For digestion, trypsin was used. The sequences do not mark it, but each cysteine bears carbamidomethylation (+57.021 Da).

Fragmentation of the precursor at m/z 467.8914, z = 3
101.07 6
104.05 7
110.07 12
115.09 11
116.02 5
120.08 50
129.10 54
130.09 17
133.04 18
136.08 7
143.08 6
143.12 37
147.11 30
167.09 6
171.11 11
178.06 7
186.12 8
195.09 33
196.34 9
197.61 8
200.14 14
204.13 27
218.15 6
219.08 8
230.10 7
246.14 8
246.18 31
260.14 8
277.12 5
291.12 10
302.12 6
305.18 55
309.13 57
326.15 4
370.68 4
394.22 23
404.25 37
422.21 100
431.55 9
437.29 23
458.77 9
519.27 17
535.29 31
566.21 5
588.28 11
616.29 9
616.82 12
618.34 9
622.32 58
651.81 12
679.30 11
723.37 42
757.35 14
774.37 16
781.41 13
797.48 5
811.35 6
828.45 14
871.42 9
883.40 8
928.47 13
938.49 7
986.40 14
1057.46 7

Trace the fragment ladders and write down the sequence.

Precursor m/z = 467.8914, charge = 3+, neutral mass = 1400.652 Da.

y series from the C-terminal end, starting value H2O + H+ (19.018):
y1 147.11: +128.09 = K
y2 204.13: +57.02 = G
y3 305.18: +101.05 = T
y4 404.25: +99.07 = V
y5 535.29: +131.04 = M
y6 622.32: +87.03 = S
y7 723.37: +101.05 = T
y8 883.40: +160.03 = C(+57.02)
The whole peptide (MH+) lies 518.26 above the last y ion, matching unidentified residues

Series: b; read from: N-terminus; start: a proton (1.007):
b2 195.09: +194.08 = a gap that may be G + H (this step gives no order)
b3 309.13: +114.04 = N
b4 422.21: +113.08 = L/I
b5 519.27: +97.06 = P
b6 679.30: +160.03 = C(+57.02)

That gives [194.08 Da]NLPCTSMVTGK; these steps do not settle the rest. L stands for leucine or isoleucine, which have the same mass.

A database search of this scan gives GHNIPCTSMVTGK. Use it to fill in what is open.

GH weighs 194.080, for the gap of 194.08.
Total: 1400.654 Da calculated, 1400.652 Da from the precursor.

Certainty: very strong
Peak assignments:
147.11  y1
204.13  y2
305.18  y3
404.25  y4
535.29  y5
622.32  y6
723.37  y7
883.40  y8
195.09  b2
309.13  b3
422.21  b4
519.27  b5
260.14  b5++
679.30  b6
129.10  y1-H2O
130.09  y1-NH3
186.12  y2-H2O
291.12  b3-H2O
167.09  a2
394.22  a4
219.08  internal SM
104.05  M immonium
110.07  H immonium
133.04  C(cam) immonium